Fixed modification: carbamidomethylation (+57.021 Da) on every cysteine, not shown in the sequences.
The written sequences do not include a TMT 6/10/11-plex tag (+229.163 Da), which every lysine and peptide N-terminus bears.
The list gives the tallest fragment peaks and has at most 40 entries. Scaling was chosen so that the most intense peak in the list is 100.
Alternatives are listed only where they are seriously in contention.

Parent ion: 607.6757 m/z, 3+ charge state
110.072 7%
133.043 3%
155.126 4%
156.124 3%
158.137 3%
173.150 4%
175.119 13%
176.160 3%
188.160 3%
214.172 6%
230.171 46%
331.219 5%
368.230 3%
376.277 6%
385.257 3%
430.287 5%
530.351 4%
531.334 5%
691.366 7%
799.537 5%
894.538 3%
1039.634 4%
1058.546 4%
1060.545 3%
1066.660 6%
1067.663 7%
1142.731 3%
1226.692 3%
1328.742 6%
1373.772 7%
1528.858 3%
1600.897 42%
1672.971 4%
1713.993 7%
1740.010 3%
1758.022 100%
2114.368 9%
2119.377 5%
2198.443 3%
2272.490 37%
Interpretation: TVTCPM[+15.9949]SGKPLR
Confidence: highly likely
Molecular formula: C72[13C]8H139N19[15N]2O22S2
Calculated monoisotopic mass: 1820.0054 Da
Cleavages seen: 7 of 11
Protein's organism: Homo sapiens
Observed mass: 1820.005 Da
Fragment matches: 133.043 [imm(C(cam))]; 175.119 [y1]; 230.171 [cleaved tag]; 331.219 [b1]; 368.230 [y3-17]; 385.257 [y3]; 430.287 [b2]; 531.334 [b3]; 691.366 [b4]; 799.537 [y5]; 1066.660 [y8-64]; 1067.663 [y8-64+i]; 1226.692 [y9-64]

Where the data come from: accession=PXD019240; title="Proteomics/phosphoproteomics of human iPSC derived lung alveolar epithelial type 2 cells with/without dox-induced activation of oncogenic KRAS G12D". Origin (species): Homo sapiens. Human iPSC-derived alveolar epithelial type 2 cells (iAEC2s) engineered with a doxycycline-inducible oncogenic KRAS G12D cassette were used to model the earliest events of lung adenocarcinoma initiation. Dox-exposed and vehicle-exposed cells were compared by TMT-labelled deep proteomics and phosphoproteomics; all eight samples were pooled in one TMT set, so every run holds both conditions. Proteolysis was carried out with trypsin. Acquisition was done on Q Exactive HF-X. Note that fragments of known charge are reported as if singly charged.